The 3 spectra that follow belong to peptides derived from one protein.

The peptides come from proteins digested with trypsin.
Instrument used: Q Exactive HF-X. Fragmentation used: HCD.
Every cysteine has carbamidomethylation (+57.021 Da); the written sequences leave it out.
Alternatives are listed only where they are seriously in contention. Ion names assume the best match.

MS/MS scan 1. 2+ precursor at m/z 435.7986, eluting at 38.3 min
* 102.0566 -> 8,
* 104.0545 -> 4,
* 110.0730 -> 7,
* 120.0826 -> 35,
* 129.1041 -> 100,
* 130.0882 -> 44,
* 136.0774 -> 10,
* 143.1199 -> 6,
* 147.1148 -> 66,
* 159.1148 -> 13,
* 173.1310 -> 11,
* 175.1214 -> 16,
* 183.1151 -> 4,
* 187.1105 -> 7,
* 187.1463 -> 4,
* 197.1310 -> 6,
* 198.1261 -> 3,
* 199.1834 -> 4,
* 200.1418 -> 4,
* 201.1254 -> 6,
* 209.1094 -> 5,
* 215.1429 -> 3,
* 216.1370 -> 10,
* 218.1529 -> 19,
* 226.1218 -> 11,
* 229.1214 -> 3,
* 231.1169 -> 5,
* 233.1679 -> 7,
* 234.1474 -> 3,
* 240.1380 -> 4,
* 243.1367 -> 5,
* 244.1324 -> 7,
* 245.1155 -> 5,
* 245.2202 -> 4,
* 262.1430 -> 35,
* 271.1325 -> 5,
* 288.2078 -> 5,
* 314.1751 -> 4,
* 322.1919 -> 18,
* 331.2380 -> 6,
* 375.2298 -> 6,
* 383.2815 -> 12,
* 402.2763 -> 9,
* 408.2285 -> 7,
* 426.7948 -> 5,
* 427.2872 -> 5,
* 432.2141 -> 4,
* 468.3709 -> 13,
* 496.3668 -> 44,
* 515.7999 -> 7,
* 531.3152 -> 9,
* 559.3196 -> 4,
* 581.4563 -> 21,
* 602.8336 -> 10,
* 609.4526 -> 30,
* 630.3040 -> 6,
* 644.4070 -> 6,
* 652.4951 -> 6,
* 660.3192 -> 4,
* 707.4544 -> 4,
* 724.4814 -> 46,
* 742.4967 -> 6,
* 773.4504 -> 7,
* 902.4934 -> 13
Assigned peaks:
| m/z | ion |
|---|---|
| 129.1041 | y1-18 |
| 147.1148 | y1 |
| 724.4814 | b6 |
| 130.0882 | y1-17 |
| 496.3668 | b4 |
| 262.1430 | y2 |
| 609.4526 | b5 |
| 581.4563 | a5 |
| 468.3709 | a4 |
| 383.2815 | b3 |
| 244.1324 | y2-18 |
| 375.2298 | y3 |
| 427.2872 | precursor-17^2 |
| 426.7948 | precursor-18^2 |
| 245.1155 | y2-17 |
| 707.4544 | b6-17 |
Putative peptide: RLIIIDK - good
Probably co-isolated: VSSKEEIEALAK [z=3] - b2 187.1105, y2 218.1529, y3 331.2380, y4 402.2763, y6 644.4070, y7 773.4504, y8 902.4934

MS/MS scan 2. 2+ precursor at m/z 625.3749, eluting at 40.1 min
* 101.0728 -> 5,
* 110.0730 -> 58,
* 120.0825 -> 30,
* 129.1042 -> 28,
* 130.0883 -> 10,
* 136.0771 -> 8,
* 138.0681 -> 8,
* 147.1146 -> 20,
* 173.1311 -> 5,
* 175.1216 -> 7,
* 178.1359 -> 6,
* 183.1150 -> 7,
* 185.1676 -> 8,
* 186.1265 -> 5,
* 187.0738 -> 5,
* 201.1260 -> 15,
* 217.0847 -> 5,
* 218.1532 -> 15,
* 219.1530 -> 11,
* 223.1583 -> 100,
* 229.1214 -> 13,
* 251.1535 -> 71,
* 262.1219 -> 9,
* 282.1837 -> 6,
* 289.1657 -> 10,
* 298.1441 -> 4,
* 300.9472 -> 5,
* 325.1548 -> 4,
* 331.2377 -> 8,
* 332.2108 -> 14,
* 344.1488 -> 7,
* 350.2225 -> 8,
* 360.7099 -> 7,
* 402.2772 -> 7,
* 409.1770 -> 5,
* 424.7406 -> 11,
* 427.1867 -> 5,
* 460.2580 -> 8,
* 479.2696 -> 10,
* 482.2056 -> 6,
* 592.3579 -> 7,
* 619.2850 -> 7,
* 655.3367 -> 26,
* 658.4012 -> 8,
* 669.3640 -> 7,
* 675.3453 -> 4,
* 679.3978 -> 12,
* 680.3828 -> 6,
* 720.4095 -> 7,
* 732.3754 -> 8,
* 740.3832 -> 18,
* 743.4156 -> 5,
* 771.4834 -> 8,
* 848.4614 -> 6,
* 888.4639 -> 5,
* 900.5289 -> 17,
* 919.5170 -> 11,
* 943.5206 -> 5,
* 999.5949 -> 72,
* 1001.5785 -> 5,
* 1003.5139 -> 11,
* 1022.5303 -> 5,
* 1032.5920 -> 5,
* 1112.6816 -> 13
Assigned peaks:
| m/z | ion |
|---|---|
| 223.1583 | a2 |
| 999.5949 | y9 |
| 251.1535 | b2 |
| 110.0730 | H immonium |
| 129.1042 | y1-18 |
| 147.1146 | y1 |
| 900.5289 | y8 |
| 218.1532 | y2 |
| 201.1260 | y2-17 |
| 332.2108 | b3-18 |
| 229.1214 | internal VE |
| 1112.6816 | y10 |
| 919.5170 | b8 |
| 424.7406 | b7^2 |
| 479.2696 | b4 |
| 130.0883 | y1-17 |
| 331.2377 | y3 |
| 350.2225 | b3 |
| 658.4012 | y6 |
| 771.4834 | y7 |
| 460.2580 | b8^2 |
| 592.3579 | b5 |
| 720.4095 | b6 |
| 402.2772 | y4 |
| 360.7099 | b6^2 |
| 848.4614 | b7 |
| 101.0728 | Q immonium |
| 1032.5920 | b9 |
Putative peptide: HIVEIQQALAK - firm

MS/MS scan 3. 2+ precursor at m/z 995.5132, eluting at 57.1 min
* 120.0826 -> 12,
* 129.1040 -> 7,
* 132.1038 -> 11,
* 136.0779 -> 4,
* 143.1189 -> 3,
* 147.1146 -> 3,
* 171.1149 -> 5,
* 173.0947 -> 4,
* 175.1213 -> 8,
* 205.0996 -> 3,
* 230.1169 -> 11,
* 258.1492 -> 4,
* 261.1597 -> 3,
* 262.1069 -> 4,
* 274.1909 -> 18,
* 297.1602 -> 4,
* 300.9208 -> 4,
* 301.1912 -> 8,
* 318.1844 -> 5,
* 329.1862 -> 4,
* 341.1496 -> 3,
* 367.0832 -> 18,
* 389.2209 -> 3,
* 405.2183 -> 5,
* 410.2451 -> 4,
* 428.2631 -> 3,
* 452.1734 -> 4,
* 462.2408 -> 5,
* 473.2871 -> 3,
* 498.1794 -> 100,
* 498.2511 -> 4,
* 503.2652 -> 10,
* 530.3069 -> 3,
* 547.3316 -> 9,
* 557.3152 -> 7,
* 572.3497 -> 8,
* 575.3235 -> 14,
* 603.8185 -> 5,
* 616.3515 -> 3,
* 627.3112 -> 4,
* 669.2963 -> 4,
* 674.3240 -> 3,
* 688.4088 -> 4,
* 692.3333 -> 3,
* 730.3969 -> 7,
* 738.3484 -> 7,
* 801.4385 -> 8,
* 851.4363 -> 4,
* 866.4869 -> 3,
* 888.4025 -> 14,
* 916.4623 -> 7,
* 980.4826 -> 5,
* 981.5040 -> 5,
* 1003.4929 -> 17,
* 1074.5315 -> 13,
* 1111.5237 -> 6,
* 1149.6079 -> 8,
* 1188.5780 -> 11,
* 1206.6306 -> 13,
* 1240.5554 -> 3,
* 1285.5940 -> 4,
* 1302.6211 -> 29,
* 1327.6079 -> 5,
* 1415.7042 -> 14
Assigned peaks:
| m/z | ion |
|---|---|
| 1302.6211 | y12 |
| 274.1909 | y2 |
| 1003.4929 | y9 |
| 1415.7042 | y13 |
| 575.3235 | b6 |
| 1074.5315 | y10 |
| 120.0826 | F immonium |
| 1188.5780 | y11 |
| 503.2652 | y4 |
| 547.3316 | a6 |
| 801.4385 | y7 |
| 175.1213 | y1 |
| 916.4623 | y8 |
| 557.3152 | b6-18 |
| 730.3969 | y6 |
| 318.1844 | b3 |
| 171.1149 | b2 |
| 462.2408 | b5 |
| 405.2183 | b4 |
| 258.1492 | internal SGL |
| 1285.5940 | y12-17 |
| 688.4088 | b7 |
| 616.3515 | y5 |
| 389.2209 | y3 |
| 143.1189 | a2 |
Putative peptide: GLFSGLINNASDANINDVR - firm

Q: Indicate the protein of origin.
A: PH domain-containing protein (RAK27_10645, A0AAW9K052, Carnobacterium maltaromaticum).

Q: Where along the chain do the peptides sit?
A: GLFSGLINNASDANINDVR (2-20), RLIIIDK (50-56), HIVEIQQALAK (112-122).

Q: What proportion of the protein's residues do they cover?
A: 37 of 125 residues, which is 30%.